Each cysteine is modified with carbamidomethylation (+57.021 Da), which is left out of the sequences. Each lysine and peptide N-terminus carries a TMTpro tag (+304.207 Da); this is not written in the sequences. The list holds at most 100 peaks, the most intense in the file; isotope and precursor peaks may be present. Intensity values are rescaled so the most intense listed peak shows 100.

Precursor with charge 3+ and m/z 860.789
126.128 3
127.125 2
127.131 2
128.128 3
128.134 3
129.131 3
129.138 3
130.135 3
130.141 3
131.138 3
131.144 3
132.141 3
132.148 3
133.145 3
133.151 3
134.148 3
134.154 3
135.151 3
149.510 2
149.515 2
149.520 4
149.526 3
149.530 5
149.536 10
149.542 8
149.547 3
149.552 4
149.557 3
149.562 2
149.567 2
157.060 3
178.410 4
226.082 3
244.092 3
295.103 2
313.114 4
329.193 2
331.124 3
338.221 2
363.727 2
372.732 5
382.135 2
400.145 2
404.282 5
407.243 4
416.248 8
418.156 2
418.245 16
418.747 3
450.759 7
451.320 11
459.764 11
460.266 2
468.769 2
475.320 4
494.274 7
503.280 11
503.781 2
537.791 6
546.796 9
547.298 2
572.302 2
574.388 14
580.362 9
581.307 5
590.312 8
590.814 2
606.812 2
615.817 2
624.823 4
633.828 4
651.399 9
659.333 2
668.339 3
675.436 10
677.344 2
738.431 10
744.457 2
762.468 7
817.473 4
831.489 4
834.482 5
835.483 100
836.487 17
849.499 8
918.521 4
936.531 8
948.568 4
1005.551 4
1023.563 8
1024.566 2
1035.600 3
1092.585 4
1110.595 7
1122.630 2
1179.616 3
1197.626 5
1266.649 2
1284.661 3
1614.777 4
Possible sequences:
  VAVTSSSSSSSSSSSIPSAEK (99%)
Mods: only the fixed ones
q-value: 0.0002
Organism: Homo sapiens
Precursor neutral mass: 2579.345 Da
Order not fixed by the main ion series: none
Labelled peaks:
m/z 126.128: tag reporter
m/z 127.125: tag reporter
m/z 127.131: tag reporter
m/z 128.128: tag reporter
m/z 128.134: tag reporter
m/z 129.131: tag reporter
m/z 129.138: tag reporter
m/z 130.135: tag reporter
m/z 130.141: tag reporter
m/z 131.138: tag reporter
m/z 131.144: tag reporter
m/z 132.141: tag reporter
m/z 132.148: tag reporter
m/z 133.145: tag reporter
m/z 133.151: tag reporter
m/z 134.148: tag reporter
m/z 134.154: tag reporter
m/z 135.151: tag reporter
m/z 404.282: b1
m/z 418.245: y5 2+
m/z 418.747: y5 2+ M+1
m/z 451.320: y1
m/z 475.320: b2
m/z 574.388: b3
m/z 580.362: y2
m/z 651.399: y3
m/z 675.436: b4
m/z 738.431: y4
m/z 744.457: b5-H2O
m/z 762.468: b5
m/z 817.473: y5-H2O
m/z 831.489: b6-H2O
m/z 835.483: y5
m/z 836.487: y5 M+1
m/z 849.499: b6
m/z 918.521: b7-H2O
m/z 936.531: b7
m/z 948.568: y6
m/z 1005.551: b8-H2O
m/z 1023.563: b8
m/z 1024.566: b8 M+1
m/z 1035.600: y7
m/z 1092.585: b9-H2O
m/z 1110.595: b9
m/z 1122.630: y8
m/z 1179.616: b10-H2O
m/z 1197.626: b10
m/z 1266.649: b11-H2O
m/z 1284.661: b11
m/z 1614.777: b15-H2O

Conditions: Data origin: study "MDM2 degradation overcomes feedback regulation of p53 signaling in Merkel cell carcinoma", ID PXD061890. Species sampled: Homo sapiens. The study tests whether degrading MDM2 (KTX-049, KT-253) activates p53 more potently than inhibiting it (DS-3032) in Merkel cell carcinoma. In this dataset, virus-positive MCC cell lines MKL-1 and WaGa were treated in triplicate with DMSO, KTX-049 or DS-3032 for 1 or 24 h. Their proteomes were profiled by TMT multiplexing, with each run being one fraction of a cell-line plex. Cleavage enzyme: trypsin. Spectra from Orbitrap Fusion Lumos, fragmentation method HCD.